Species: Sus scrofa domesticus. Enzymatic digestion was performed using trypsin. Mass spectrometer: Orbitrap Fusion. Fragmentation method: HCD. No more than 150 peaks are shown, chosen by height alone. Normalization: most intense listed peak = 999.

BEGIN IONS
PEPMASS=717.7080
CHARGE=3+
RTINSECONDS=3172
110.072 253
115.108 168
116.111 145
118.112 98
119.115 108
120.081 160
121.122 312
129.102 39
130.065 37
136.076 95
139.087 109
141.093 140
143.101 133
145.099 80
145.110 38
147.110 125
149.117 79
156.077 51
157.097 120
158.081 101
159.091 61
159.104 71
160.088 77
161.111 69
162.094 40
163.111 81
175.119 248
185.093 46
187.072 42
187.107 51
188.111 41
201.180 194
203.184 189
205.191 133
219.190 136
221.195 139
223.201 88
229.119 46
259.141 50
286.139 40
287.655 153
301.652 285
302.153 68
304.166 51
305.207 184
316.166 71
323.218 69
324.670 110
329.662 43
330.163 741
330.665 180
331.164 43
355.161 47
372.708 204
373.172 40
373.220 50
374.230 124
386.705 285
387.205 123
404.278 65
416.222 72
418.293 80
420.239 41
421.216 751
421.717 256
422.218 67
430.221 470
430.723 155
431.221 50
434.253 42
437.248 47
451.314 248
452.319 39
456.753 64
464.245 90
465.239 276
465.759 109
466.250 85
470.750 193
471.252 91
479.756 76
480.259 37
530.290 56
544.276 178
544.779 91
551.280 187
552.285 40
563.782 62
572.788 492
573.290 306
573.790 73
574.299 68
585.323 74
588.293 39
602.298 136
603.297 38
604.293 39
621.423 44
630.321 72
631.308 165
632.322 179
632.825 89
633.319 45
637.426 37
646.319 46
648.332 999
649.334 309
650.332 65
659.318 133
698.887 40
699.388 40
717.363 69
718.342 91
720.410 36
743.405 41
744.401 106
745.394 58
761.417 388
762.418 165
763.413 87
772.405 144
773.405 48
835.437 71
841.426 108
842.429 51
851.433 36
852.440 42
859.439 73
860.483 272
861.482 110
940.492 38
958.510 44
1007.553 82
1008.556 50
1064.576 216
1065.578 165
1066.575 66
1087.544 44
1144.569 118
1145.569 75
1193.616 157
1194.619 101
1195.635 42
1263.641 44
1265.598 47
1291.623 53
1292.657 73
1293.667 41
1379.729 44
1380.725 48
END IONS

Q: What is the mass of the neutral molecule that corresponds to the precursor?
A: The calculation (m/z − 1.00728) × 3 returns 2150.102 Da.

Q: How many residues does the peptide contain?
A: The peptide has 17 residues.

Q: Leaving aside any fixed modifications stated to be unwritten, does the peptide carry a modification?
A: Yes. Reportable: an iTRAQ 8-plex tag on the N-terminus and carbamidomethylation on C1.

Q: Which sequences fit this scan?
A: [+304.2054]-C[+57.0215]HGLSVEGFVLPSSTTR, probability 99%

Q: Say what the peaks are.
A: immonium H at 110.072; reporter ion at 115.108; reporter ion at 116.111; reporter ion at 118.112; reporter ion at 119.115; reporter ion at 121.122; PS-CO internal at 157.097; y1 at 175.119; PS internal at 185.093; EG internal at 187.072; SV internal at 187.107; VE internal at 229.119; y2-NH3 at 259.141; VEG internal at 286.139; b2²⁺ at 301.652; b2²⁺ M+1 at 302.153; GFV internal at 304.166; y6²⁺ at 324.670; b3²⁺ at 330.163; b3²⁺ M+1 at 330.665; b3²⁺ M+2 at 331.164; SVEG internal at 373.172; b4²⁺ at 386.705; b4²⁺ M+1 at 387.205; b5-H2O²⁺ at 421.216; b5-H2O²⁺ M+1 at 421.717; b5-H2O²⁺ M+2 at 422.218; b5²⁺ at 430.221; b5²⁺ M+1 at 430.723; b5²⁺ M+2 at 431.221; a1 at 437.248; y4 at 464.245; b1 at 465.239; b6-H2O²⁺ at 470.750; b6-H2O²⁺ M+1 at 471.252; b6²⁺ at 479.756; b6²⁺ M+1 at 480.259; b7²⁺ at 544.276; b7²⁺ M+1 at 544.779; y5 at 551.280; y5 M+1 at 552.285; b8-H2O²⁺ at 563.782; b8²⁺ at 572.788; b8²⁺ M+1 at 573.290; b8²⁺ M+2 at 573.790; y11-H2O²⁺ at 588.293; b2 at 602.298; b2 M+1 at 603.297; y6-H2O at 630.321; y6-NH3 at 631.308; b9²⁺ at 646.319; y6 at 648.332; y6 M+1 at 649.334; y6 M+2 at 650.332; b3 at 659.318; y7-H2O at 743.405; y7-NH3 at 744.401; y7 at 761.417; y7 M+1 at 762.418; b4 at 772.405; b4 M+1 at 773.405; b13-H2O²⁺ at 835.437; b5-H2O at 841.426; b5-H2O M+1 at 842.429; b5 at 859.439; y8 at 860.483; y8 M+1 at 861.482; b6-H2O at 940.492; b6 at 958.510; y9 at 1007.553; y9 M+1 at 1008.556; y10 at 1064.576; y10 M+1 at 1065.578; y10 M+2 at 1066.575; b7 at 1087.544; b8 at 1144.569; b8 M+1 at 1145.569; y11 at 1193.616; y11 M+1 at 1194.619; a9 at 1263.641; b9 at 1291.623; y12 at 1292.657; y12 M+1 at 1293.667; y13 at 1379.729; y13 M+1 at 1380.725

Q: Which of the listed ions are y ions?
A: y1, y4, y5, y6, y7, y8, y9, y10, y11, y12 and y13.

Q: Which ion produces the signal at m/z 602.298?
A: The peak at m/z 602.298 belongs to b2, i.e. the first 2 residues (CH), charge 1+.